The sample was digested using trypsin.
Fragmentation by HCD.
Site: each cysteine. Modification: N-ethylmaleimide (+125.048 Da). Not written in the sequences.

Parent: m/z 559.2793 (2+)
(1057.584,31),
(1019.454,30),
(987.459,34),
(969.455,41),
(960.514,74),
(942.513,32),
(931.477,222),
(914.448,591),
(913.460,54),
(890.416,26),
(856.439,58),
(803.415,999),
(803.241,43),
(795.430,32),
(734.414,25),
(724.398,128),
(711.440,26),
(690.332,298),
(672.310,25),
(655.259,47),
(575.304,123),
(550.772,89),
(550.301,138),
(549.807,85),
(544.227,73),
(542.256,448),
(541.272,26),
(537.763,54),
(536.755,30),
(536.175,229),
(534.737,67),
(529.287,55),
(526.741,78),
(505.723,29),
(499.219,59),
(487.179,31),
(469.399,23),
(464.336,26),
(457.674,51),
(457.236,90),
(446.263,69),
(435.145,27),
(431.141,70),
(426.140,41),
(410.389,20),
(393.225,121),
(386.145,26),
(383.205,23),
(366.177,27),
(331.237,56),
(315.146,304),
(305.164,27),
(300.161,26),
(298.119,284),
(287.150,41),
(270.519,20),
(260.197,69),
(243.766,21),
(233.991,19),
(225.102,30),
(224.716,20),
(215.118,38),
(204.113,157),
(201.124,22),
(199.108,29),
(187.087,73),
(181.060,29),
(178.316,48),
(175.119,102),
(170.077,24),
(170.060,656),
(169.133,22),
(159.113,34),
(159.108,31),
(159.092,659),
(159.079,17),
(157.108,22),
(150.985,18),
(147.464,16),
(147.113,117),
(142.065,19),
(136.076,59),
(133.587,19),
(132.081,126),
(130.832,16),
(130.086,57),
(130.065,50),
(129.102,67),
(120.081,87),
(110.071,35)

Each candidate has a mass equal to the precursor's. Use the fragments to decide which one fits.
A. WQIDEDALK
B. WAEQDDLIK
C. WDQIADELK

Choose A, WQIDEDALK. Counting the matched b and y ions gives 9 for A, 3 for B and 4 for C.

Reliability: 0.99
Fragment ions: y(1)+ +K = 147.113, y(2)+ +L = 260.197, y(3)+ +A = 331.237, y(4)+ +D = 446.263, y(5)+ +E = 575.304, y(6)+ +D = 690.332, y(7)+ +I = 803.415, y(8)+ +Q = 931.477, b(2)+ +WQ = 315.146, y(1)-H2O+ = 129.102, y(1)-NH3+ = 130.086, y(4)-NH3++ = 215.118, y(8)-H2O+ = 913.460, y(8)-NH3+ = 914.448, y(8)-H2O++ = 457.236, b(2)-NH3+ = 298.119, a(2)+ = 287.150, precursor-NH3++ = 550.772, DEDA internal = 431.141, immonium W = 159.092
Probable second peptide in the scan: RPELLDAFR, charge 2, m/z 558.81; its peaks: y(1)+ = 175.119, b(3)+ = 383.205, y(3)+ = 393.225, b(6)+ = 724.398, y(8)+ = 960.514